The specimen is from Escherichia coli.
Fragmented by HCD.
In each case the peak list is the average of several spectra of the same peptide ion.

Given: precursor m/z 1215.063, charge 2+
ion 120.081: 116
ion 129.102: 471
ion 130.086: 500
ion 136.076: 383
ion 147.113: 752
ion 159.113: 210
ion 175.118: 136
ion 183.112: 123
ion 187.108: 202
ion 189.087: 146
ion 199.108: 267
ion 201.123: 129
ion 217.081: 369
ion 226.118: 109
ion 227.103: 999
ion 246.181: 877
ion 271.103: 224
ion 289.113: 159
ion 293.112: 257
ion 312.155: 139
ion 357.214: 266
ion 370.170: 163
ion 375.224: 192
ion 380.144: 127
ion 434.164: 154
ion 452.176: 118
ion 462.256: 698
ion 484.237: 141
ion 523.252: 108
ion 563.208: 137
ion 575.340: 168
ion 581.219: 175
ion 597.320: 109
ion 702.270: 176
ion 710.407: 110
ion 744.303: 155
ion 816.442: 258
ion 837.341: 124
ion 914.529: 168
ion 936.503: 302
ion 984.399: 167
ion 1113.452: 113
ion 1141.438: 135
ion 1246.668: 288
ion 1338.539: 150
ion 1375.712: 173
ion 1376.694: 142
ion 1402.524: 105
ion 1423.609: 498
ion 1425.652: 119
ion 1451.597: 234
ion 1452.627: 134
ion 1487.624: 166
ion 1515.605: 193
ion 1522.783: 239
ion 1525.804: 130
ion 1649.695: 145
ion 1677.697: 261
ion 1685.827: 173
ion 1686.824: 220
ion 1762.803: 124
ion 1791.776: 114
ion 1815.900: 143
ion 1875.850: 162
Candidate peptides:
* VSGGSYEYFEGM[+15.9949]GLPELISEVK with a sodium ion in place of a proton (+21.982 Da) (unlocalised) (prob. 0.90)
Protein match: Dipeptide-binding protein (dppA, P23847)
Residues: 135-156
Taxon: Escherichia coli
Ion assignments: 120.081 is immonium F | 129.102 is y1-H2O | 130.086 is y1-NH3 | 136.076 is immonium Y | 147.113 is y1 | 159.113 is a2 | 187.108 is b2 | 226.118 is b3-H2O | 246.181 is y2 | 289.113 is int SGGS | 357.214 is y3-H2O | 370.170 is b5-H2O | 375.224 is y3 | 462.256 is y4 | 575.340 is y5 | 702.270 is b7 | 1113.452 is a10 | 1141.438 is b10 | 1338.539 is b13-CH4SO | 1402.524 is b13 | 1451.597 is b14-CH4SO | 1487.624 is a14 | 1515.605 is b14 | 1677.697 is b16-CH4SO